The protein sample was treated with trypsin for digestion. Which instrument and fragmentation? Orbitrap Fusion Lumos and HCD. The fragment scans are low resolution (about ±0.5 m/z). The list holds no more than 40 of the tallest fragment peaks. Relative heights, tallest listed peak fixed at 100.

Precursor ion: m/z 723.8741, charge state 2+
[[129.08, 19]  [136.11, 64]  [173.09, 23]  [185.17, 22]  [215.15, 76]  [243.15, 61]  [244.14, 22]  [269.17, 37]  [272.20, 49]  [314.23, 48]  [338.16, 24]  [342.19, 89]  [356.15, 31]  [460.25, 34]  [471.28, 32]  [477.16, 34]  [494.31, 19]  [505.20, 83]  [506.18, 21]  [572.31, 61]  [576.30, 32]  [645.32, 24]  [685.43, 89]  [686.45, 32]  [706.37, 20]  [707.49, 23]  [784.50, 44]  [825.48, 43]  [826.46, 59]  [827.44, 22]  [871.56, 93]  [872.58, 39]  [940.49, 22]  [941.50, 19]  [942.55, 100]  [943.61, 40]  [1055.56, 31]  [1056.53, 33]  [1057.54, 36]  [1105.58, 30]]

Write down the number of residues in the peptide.
12 amino acid residues.

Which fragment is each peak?
* 272.20 = y2 +PR
* 471.28 = y4 +AQ
* 572.31 = y5 +T
* 685.43 = y6 +L
* 784.50 = y7 +V
* 871.56 = y8 +S
* 942.55 = y9 +A
* 1105.58 = y10 +Y
* 342.19 = b2 +C[+125.0477]L
* 505.20 = b3 +Y
* 576.30 = b4 +A
* 645.32 = b5-H2O
* 314.23 = a2
* 477.16 = a3
* 136.11 = imm. Y
* 506.18 = b3 iso1
* 686.45 = y6 iso1
* 872.58 = y8 iso1
* 943.61 = y9 iso1

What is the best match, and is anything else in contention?
C[+125.0477]LYASVLTAQPR (high, 99%)